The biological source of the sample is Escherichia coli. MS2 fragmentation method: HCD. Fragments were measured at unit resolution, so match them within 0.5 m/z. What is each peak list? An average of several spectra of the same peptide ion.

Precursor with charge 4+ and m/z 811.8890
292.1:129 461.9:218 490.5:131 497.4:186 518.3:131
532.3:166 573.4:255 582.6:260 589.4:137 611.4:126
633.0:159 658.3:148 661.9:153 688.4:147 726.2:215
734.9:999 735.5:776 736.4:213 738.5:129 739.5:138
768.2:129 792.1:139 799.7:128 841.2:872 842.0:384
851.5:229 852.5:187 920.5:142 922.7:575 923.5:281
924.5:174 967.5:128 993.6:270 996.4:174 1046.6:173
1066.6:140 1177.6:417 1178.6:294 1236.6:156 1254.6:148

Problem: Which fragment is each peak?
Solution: 518.3 y4; 589.4 y5 +A; 967.5 y8 +HQL; 1177.6 y10 +PI; 734.9 y13^2 +PGH; 841.2 y15^2 +PD; 922.7 y16^2 +Y; 996.4 y17^2 +F; 1046.6 y18^2 +T; 738.5 b6; 851.5 b7 +I; 993.6 b9 +AA; 1254.6 b11 +C(cam)T; 573.4 b5-H2O; 1236.6 b11-H2O; 1178.6 y10 iso1

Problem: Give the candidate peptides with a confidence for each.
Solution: YPGC(cam)LFIAAC(cam)TFYPDPGHPIHQLADQQK - confident, 99%

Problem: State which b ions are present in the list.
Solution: b6, b7, b9 and b11.

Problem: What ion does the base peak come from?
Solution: m/z 734.9 represents y13^2, namely the last 13 residues (PGHPIHQLADQQK), charge 2+.